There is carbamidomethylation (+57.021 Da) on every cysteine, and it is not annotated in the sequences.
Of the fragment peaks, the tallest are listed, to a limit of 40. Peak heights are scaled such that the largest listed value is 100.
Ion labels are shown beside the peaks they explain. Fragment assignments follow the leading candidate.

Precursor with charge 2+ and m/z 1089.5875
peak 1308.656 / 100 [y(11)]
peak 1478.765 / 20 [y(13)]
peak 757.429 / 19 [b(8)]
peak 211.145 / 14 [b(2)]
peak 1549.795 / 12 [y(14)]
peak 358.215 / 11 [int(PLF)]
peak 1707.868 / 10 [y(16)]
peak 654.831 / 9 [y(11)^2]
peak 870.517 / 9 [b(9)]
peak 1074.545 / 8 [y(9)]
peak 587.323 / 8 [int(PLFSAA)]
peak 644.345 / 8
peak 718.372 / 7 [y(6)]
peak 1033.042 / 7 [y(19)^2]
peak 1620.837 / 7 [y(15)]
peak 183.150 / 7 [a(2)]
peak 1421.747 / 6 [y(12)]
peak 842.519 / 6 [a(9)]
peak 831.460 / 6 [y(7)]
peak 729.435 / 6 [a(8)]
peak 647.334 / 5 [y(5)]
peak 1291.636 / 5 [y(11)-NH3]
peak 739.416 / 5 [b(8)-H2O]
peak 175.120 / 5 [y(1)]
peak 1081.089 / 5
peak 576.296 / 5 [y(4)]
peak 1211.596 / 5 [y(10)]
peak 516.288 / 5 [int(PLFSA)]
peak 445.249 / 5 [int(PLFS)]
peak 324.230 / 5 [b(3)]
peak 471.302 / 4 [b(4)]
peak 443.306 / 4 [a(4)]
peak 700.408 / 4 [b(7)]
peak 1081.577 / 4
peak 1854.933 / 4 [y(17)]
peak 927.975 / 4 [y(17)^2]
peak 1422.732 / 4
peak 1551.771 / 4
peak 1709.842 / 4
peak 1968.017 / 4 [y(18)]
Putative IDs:
* IPLFSAAGLPHNEIAAQICR (0.99)
Elemental formula: C97H156N28O27S
Monoisotopic mass: 2177.1415 Da
Share of listed intensity explained: 92%
Backbone bonds with an ion: 16 of 19
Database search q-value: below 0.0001
Observed mass: 2177.160 Da
Order not shown by the fragments: N12-E13, Q17-C19

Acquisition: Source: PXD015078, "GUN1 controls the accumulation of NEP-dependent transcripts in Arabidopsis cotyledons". Organism of origin: Arabidopsis thaliana. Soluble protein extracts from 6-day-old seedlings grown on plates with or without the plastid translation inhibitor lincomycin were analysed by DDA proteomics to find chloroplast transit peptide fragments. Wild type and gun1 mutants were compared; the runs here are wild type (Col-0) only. Conditions of this sample: strain: Col-0; genotype: wild type; material: seedlings (cotyledons); treatment: lincomycin; time: 6 days after sowing; extract: soluble protein fraction. Protein digestion was performed with trypsin. Instrument = Q Exactive.